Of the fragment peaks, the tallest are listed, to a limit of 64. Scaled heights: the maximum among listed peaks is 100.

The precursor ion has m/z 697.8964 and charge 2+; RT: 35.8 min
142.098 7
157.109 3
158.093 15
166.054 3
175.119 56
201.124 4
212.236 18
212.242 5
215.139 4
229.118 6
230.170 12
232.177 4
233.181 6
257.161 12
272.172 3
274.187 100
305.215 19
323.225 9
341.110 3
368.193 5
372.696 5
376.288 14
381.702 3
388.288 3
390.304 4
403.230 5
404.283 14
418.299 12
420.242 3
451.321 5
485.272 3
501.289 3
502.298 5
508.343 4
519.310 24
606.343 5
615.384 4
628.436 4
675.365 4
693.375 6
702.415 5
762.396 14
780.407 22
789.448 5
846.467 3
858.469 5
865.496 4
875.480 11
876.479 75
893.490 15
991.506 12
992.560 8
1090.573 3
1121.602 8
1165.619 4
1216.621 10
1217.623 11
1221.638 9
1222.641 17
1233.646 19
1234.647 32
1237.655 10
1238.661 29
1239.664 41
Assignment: (+304.21)-VDSSSLVEVR
Match probability: 0.99
Other contenders: none found
Chemical formula: C53[13C]7H104N14[15N]2O21 | Theoretical neutral mass: 1393.7737 Da | Precursor error: +3.2 ppm | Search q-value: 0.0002 | Precursor neutral mass: 1393.778 Da
Fragment matches:
ion	m/z
y1	175.119
y2	274.187
y3	403.230
y4	502.298
y5	615.384
y6	702.415
y7	789.448
y8	876.479
y9	991.506
b1	404.283
b2	519.310
b3	606.343
b4	693.375
b5	780.407
b6	893.490
b7	992.560
b8	1121.602
y1-H2O	157.109
y1-NH3	158.093
y2-NH3	257.161
y4-NH3	485.272
y8-H2O	858.469
b4-H2O	675.365
b5-H2O	762.396
b6-H2O	875.480
a1	376.288
a6	865.496
SL internal	201.124
VE internal	229.118
intact tag	305.215

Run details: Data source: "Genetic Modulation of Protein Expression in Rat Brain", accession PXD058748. Taxonomy: Rattus norvegicus. Recorded for this sample: material: whole brain. The peptides result from digestion with trypsin. Instrument: Orbitrap Fusion; fragmentation: HCD.